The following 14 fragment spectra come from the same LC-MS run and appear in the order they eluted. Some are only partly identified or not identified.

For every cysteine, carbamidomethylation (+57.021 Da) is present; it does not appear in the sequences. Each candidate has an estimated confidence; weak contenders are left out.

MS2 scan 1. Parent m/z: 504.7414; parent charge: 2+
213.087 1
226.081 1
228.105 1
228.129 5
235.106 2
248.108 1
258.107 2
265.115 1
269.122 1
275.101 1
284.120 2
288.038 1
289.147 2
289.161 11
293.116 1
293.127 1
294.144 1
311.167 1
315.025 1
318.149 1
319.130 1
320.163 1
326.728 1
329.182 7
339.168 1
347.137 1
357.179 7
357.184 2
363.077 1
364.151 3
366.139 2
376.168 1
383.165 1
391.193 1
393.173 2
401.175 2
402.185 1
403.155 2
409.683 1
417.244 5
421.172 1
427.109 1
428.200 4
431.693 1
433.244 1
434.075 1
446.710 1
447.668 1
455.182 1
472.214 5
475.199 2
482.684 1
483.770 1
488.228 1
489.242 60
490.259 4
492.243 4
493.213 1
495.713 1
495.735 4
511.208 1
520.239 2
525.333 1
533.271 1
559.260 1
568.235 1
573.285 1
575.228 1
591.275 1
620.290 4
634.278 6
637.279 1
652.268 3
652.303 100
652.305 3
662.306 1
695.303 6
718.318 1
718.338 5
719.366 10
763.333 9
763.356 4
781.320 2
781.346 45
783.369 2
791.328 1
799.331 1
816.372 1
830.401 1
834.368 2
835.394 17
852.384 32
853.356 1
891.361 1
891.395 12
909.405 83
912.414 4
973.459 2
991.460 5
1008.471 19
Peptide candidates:
1. VGAEYAENR (confidence 99%)
Explained intensity: 55%; Measured neutral mass: 1007.468 Da
Ion assignments: internal YA = 235.106, internal GAE = 258.107, y2 = 289.161, a4 = 329.182, b4-H2O = 339.168, b4 = 357.179, internal AEY = 364.151, y3-NH3 = 401.175, internal GAEY = 421.172, y4-NH3 = 472.214, y4 = 489.242, a5 = 492.243, p-H2O 2+ = 495.735, b5 = 520.239, b6 = 591.275, y5 = 652.305, y6-H2O = 763.333, y6 = 781.346, b8 = 834.368, y7 = 852.384, y8-H2O = 891.395, y8 = 909.405, p = 1008.471

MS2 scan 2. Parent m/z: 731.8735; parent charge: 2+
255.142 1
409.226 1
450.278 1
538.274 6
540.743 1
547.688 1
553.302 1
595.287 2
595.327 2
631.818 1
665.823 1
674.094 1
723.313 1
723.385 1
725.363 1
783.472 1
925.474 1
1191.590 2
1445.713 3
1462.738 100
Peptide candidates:
1. AGPTIVDRDEHPR (confidence 90%)
Explained intensity: 85%; Measured neutral mass: 1461.732 Da
Ion assignments: y2-NH3 = 255.142, y3 = 409.226, y4 = 538.274, b9 = 925.474, b11 = 1191.590, p = 1462.738

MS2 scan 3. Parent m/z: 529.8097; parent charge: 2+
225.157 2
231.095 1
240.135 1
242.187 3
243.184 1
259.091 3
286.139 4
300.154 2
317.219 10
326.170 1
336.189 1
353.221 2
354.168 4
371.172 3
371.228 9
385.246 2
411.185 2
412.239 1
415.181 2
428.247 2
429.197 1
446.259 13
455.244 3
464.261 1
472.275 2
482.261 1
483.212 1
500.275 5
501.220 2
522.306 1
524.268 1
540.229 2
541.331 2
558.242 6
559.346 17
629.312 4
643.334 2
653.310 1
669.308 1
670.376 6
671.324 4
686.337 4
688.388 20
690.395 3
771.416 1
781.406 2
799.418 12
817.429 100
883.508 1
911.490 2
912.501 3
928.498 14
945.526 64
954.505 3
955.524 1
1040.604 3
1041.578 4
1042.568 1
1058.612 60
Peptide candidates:
1. LKEEIEGLK (confidence 99%)
Explained intensity: 83%; Measured neutral mass: 1057.605 Da
Ion assignments: b2-NH3 = 225.157, b2 = 242.187, internal EE = 259.091, internal IEG = 300.154, y3 = 317.219, b3-H2O = 353.221, b3 = 371.228, y4-H2O = 428.247, internal EIEG = 429.197, y4 = 446.259, y8-H2O 2+ = 464.261, a4 = 472.275, b4-H2O = 482.261, b4 = 500.275, internal EEIE = 501.220, y5-H2O = 541.331, y5 = 559.346, y6-H2O = 670.376, y6 = 688.388, b7-H2O = 781.406, b7 = 799.418, y7 = 817.429, b8 = 912.501, y8-NH3 = 928.498, y8 = 945.526, p = 1058.612

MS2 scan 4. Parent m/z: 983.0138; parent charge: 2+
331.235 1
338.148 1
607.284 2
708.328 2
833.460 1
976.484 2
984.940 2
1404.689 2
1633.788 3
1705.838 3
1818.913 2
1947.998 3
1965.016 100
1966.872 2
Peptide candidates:
1. EAHSSLTHLGVSANMVAIK (confidence 90%)
Explained intensity: 92%; Measured neutral mass: 1964.013 Da
Ion assignments: y3 = 331.235, b3 = 338.148, b6-H2O = 607.284, b7-H2O = 708.328, y8 = 833.460, b9 = 976.484, b14 = 1404.689, b17 = 1705.838, b18 = 1818.913, p = 1965.016

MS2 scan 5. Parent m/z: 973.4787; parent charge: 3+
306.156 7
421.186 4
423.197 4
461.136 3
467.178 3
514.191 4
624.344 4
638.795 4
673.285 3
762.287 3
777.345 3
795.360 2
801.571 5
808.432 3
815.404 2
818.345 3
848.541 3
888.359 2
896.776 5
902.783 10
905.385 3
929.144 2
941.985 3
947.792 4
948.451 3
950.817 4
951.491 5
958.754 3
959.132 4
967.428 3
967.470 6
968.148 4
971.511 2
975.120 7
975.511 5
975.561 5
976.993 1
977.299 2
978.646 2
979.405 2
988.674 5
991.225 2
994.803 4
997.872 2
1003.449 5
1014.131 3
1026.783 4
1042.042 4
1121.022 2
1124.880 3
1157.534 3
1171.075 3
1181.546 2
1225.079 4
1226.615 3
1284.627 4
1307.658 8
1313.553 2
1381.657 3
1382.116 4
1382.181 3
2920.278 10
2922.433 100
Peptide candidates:
1. TLHDVNDHAPARPLSLYISPNDADMR (confidence 90%)
Explained intensity: 16%; Measured neutral mass: 2917.414 Da
Ion assignments: y2 = 306.156, y3 = 421.186, y11-H2O 2+ = 638.795, b7-H2O = 777.345, b7 = 795.360, y7 = 818.345, y8-NH3 = 888.359, y8 = 905.385, b17-H2O 2+ = 941.985, p-H2O 3+ = 967.470, b9 = 1003.449, b19-H2O 2+ = 1042.042, y10 = 1181.546, y22 2+ = 1226.615, y12 = 1381.657

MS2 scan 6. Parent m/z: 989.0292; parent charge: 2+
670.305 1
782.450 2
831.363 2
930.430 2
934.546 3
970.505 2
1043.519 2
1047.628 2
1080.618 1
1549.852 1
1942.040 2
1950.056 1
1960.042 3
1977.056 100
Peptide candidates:
1. YSEGGSIHVLPAPIPNAVR (confidence 60%)
2. something unlisted (confidence 40%)
Measured neutral mass: 1976.044 Da
Ion assignments: b8 = 831.363, b9 = 930.430, y9 = 934.546, b10 = 1043.519, y10 = 1047.628, p = 1977.056

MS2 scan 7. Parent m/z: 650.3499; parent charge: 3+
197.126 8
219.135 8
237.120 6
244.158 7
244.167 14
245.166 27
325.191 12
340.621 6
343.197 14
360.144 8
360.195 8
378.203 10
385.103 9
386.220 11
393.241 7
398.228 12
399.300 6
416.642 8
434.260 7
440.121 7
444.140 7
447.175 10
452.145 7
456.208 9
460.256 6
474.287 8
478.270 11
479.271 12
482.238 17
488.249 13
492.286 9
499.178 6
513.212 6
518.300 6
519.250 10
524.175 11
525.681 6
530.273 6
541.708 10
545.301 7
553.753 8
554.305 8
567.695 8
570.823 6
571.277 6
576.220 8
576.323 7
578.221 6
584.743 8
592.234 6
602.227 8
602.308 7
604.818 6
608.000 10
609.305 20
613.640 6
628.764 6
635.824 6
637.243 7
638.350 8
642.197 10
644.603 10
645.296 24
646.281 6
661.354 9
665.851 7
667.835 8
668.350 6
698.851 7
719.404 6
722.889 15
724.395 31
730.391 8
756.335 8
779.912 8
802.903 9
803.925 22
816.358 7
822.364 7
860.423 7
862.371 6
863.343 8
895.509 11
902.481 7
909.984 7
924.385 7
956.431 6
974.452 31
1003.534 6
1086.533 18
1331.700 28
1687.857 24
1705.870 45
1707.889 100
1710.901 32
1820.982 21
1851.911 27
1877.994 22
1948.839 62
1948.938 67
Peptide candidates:
1. AGLTYLISIEYTHKDPK (confidence 90%)
Explained intensity: 25%; Measured neutral mass: 1948.028 Da
Ion assignments: y2 = 244.167, b4 = 343.197, internal LTY = 378.203, b5-H2O = 488.249, internal YTHK = 530.273, y10 2+ = 609.305, y11 2+ = 665.851, y13 2+ = 803.925, y15-NH3 2+ = 902.481, b15-H2O = 1687.857, b15 = 1705.870, y14 = 1707.889, y15 = 1820.982, y16 = 1877.994

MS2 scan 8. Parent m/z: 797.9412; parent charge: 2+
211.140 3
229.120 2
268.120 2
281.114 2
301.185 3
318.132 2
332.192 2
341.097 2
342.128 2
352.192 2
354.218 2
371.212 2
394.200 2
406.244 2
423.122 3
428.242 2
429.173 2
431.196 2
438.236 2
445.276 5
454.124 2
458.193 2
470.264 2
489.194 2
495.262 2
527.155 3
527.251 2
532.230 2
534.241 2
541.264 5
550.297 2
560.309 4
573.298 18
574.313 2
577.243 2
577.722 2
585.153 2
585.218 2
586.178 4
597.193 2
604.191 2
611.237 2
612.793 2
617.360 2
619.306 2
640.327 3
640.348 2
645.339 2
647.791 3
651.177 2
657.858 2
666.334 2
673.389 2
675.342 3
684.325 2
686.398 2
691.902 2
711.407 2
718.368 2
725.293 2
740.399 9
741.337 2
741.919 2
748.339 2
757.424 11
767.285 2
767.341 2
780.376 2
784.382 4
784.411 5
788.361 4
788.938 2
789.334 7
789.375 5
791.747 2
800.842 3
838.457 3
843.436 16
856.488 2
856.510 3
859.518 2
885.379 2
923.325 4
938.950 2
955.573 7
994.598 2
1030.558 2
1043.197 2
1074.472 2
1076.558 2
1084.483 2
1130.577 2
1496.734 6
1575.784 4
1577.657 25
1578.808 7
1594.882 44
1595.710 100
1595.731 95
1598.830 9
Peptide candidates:
1. LPASGDVVVALPEATR (confidence 90%)
Explained intensity: 19%; Measured neutral mass: 1593.868 Da
Ion assignments: b2 = 211.140, b6 = 541.264, y5 = 573.298, b7 = 640.327, y7-NH3 = 740.399, y7 = 757.424, p-H2O 2+ = 788.938, b9 = 838.457, y8 = 856.488, y9 = 955.573, p = 1594.882

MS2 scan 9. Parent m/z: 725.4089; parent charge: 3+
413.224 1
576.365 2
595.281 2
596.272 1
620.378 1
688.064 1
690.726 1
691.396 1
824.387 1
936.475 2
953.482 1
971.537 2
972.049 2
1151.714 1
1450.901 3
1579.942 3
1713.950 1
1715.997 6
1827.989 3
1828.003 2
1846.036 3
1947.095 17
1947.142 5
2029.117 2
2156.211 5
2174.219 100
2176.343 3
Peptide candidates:
1. NITEHEVISPPLRVELLSK (confidence 90%)
Explained intensity: 78%; Measured neutral mass: 2173.205 Da
Ion assignments: y10 2+ = 576.365, b5 = 595.281, b8 = 936.475, y10 = 1151.714, y13 = 1450.901, y14 = 1579.942, b16 = 1828.003, y16 = 1846.036, y17 = 1947.095, p = 2174.219

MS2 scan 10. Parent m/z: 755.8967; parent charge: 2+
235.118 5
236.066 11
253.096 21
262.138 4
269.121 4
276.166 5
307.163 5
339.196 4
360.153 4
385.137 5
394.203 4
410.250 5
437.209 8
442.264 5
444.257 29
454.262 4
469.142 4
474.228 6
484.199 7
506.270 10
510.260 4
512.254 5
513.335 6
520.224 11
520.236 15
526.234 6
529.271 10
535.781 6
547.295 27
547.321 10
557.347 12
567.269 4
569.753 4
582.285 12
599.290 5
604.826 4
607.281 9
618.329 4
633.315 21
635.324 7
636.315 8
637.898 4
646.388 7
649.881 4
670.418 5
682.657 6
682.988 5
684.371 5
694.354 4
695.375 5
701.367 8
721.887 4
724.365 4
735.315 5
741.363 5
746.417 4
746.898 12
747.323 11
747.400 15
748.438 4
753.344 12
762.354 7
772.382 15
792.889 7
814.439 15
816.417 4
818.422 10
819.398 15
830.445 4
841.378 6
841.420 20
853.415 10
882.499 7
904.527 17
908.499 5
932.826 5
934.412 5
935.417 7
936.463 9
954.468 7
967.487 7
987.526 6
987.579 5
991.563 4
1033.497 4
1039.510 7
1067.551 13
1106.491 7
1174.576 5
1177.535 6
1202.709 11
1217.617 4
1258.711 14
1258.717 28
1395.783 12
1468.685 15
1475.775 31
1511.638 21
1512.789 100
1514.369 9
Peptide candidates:
1. DHGPLSFSLLPATR (confidence 90%)
Explained intensity: 22%; Measured neutral mass: 1509.779 Da
Ion assignments: b2 = 253.096, y2 = 276.166, y4 = 444.257, y5 = 557.347, b6 = 607.281, b12 2+ = 618.329, y6 = 670.418, p-H2O 2+ = 746.898, p-NH3 2+ = 747.400, b8 = 841.378, y8 = 904.527, b9-H2O = 936.463, b9 = 954.468, y9 = 991.563, b10 = 1067.551, b12-H2O = 1217.617, y12 = 1258.717, y13 = 1395.783

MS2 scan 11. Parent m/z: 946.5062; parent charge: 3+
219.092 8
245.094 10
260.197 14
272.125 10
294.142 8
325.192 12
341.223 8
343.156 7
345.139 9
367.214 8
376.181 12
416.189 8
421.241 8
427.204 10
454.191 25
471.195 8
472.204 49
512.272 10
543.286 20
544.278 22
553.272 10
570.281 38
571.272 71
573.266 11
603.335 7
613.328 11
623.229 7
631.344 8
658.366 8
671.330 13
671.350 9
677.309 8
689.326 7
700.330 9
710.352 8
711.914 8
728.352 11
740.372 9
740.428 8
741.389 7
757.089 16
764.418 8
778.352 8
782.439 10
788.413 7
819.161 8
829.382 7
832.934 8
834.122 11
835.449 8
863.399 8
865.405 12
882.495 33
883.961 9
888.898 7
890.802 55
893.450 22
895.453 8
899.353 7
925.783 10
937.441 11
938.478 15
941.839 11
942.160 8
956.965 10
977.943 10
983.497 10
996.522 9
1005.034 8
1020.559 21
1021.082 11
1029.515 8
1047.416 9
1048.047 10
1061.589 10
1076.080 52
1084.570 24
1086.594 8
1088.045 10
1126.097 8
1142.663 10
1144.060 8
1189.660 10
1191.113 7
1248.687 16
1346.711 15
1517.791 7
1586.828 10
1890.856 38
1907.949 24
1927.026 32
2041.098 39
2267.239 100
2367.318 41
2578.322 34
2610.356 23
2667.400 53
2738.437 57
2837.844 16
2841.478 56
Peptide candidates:
1. VAGDEVVQLYVHDEAASVTRPVLELK (confidence 90%)
Explained intensity: 33%; Measured neutral mass: 2836.497 Da
Ion assignments: y2 = 260.197, internal EAA = 272.125, b5-H2O = 454.191, b5 = 472.204, b6 = 571.272, y14 2+ = 764.418, y18 2+ = 1020.559, y19-NH3 2+ = 1076.080, y17 = 1927.026, y20 = 2267.239, b24 = 2578.322, y23 = 2610.356, y24 = 2667.400, y25 = 2738.437

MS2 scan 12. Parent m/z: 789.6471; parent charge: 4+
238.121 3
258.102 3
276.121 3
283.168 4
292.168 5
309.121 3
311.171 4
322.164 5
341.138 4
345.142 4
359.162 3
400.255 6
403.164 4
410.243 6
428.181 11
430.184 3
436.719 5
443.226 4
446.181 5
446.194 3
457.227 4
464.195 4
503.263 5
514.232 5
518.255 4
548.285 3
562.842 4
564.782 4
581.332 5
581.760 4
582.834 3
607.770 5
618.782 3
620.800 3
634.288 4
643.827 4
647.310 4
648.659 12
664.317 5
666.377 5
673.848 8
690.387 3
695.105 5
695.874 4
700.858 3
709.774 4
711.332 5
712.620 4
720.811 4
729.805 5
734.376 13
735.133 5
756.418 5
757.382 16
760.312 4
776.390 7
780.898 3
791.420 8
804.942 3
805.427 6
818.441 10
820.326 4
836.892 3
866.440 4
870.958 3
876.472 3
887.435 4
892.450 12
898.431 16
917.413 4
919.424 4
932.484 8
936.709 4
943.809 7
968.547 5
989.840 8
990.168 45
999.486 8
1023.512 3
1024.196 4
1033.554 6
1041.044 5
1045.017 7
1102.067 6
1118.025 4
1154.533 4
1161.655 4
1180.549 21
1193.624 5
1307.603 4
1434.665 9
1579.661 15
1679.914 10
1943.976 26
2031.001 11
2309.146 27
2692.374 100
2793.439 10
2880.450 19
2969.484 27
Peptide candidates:
1. STSSTPSAKPMAEMAAEFGLKPAEYDVVLK (confidence 90%)
Explained intensity: 29%; Measured neutral mass: 3154.559 Da
Ion assignments: b3 = 276.121, b4-H2O = 345.142, internal AEMA = 403.164, b5-H2O = 446.194, b5 = 464.195, b12-H2O 2+ = 564.782, y10 2+ = 581.332, y12 2+ = 666.377, y17-NH3 2+ = 932.484, y28 3+ = 989.840, y29 3+ = 1023.512, y9 = 1033.554, y19 2+ = 1041.044, y10 = 1161.655, y21 = 2309.146, y25 = 2692.374, y26 = 2793.439, y27 = 2880.450

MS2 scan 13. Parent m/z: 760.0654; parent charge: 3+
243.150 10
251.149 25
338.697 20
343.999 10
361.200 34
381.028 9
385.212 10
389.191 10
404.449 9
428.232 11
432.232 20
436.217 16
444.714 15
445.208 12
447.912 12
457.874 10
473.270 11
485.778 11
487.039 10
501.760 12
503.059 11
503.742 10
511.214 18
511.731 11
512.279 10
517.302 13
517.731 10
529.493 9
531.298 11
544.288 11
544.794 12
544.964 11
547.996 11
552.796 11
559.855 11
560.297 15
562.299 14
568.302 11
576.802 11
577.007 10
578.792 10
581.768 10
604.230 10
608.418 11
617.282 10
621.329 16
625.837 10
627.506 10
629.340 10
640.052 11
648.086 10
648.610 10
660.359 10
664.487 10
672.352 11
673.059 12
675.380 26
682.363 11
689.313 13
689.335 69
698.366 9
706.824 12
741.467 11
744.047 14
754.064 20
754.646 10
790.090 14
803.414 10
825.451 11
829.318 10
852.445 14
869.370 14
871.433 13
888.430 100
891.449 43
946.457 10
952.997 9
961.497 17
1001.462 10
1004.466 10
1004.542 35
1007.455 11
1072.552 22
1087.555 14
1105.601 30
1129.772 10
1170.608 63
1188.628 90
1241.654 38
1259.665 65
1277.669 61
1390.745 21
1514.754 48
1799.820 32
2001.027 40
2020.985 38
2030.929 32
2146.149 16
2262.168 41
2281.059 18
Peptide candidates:
1. KSFAAGLTDLTTALQAEQAWR (confidence 99%)
Explained intensity: 38%; Measured neutral mass: 2277.174 Da
Ion assignments: y2 = 361.200, y3 = 432.232, y7 2+ = 444.714, b6-H2O = 544.288, b11-NH3 2+ = 544.794, y4 = 560.297, b6 = 562.299, y10-NH3 2+ = 578.792, b7 = 675.380, y5 = 689.335, p-H2O 3+ = 754.064, y7 = 888.430, b9 = 891.449, b10 = 1004.542, y9 = 1072.552, b11 = 1105.601, b12-H2O = 1188.628, b13-H2O = 1259.665, b13 = 1277.669, b14 = 1390.745

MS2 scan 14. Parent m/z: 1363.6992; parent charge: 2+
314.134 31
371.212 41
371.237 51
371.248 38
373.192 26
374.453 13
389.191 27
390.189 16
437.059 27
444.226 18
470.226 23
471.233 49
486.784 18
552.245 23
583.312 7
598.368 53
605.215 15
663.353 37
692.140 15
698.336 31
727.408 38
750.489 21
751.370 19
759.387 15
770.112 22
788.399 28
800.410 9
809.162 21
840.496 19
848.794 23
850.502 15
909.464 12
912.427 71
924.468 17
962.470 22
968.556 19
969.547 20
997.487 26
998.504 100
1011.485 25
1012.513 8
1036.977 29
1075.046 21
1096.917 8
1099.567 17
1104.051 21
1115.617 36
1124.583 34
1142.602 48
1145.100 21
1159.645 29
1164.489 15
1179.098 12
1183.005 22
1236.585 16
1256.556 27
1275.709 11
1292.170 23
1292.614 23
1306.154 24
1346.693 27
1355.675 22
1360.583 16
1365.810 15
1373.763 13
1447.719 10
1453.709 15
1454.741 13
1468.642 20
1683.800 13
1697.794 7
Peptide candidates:
1. (ac)-TDIAPDTGVLDDVVSAFQIENLPVR (confidence 90%)
Explained intensity: 25%; Measured neutral mass: 2725.384 Da
Ion assignments: internal PDT = 314.134, y3 = 371.237, internal PDTGV = 470.226, internal PDTGVL = 583.312, y5 = 598.368, y6 = 727.408, y7 = 840.496, b9 = 912.427, y8 = 968.556, y9 = 1115.617, y21 2+ = 1142.602, y24 2+ = 1292.170, b14 = 1453.709

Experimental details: The sample derives from Caulobacter vibrioides NA1000. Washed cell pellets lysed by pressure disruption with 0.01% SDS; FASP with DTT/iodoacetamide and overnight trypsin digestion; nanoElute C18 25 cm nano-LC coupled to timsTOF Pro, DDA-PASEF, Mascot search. Sample conditions: strain: NA1000; material: whole cells. The protease here was trypsin. Instrument: timsTOF Pro.